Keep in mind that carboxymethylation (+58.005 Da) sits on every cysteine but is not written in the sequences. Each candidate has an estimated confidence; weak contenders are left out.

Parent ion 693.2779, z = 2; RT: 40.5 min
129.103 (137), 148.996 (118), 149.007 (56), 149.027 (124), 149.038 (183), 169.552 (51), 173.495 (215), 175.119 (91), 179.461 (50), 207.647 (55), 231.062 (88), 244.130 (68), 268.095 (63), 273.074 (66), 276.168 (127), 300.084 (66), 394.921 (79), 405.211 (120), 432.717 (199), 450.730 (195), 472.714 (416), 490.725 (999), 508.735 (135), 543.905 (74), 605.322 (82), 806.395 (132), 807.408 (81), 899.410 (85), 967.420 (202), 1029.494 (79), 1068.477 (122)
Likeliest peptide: DDSTCNSTVETR - secure
Mods: only the fixed ones
Theoretical neutral mass: 1384.5413 Da
Backbone bonds with an ion: 8 of 11
Protein: Sp110 nuclear body protein (SP110, Q9HB58)
Protein's organism: Homo sapiens
Neutral mass: 1384.541 Da
What each peak is: y1 (175.119), b2 (231.062), y2 (276.168), b3-H2O (300.084), y3 (405.211), y5 (605.322), y7 (806.395), y8 (967.420), y9 (1068.477)

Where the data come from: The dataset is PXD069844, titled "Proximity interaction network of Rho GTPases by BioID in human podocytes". Sample organism: Homo sapiens. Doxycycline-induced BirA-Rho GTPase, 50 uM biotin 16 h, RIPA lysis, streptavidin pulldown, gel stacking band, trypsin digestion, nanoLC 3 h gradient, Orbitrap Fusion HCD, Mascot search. Sample conditions: material: immortalized podocytes, streptavidin pulldown; treatment: BioID bait Rac1; genotype: nucleotide-free mutant. Enzymatic digestion was performed using trypsin. The instrument used was Orbitrap Fusion.